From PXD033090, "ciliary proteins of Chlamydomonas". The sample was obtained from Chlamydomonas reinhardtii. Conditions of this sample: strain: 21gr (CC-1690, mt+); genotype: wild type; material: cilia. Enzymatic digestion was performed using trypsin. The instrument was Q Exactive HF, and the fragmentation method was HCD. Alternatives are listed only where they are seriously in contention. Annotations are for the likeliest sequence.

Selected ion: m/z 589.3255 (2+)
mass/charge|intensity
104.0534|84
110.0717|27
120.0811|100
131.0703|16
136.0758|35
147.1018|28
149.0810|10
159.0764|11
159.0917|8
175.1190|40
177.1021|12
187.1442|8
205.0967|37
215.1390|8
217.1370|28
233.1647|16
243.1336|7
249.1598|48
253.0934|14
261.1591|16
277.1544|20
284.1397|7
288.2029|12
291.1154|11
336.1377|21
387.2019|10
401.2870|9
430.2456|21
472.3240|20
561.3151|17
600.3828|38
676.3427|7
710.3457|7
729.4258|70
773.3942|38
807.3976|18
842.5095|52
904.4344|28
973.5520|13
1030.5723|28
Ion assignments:
104.0534,imm(M)
120.0811,imm(F)
175.1190,y1
177.1021,a2
205.0967,b2
215.1390,LE-CO internal
243.1336,LE internal
288.2029,y2
336.1377,b3
401.2870,y3
472.3240,y4
600.3828,y5
729.4258,y6
842.5095,y7
973.5520,y8
1030.5723,y9
Shortlist:
1) FGMLEQALIR: 0.99
Mass error: +3.3 ppm
Share of listed intensity explained: 55%
Backbone bonds with an ion: 9 of 9
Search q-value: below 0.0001
Organism: Chlamydomonas reinhardtii
Order taken from the database: none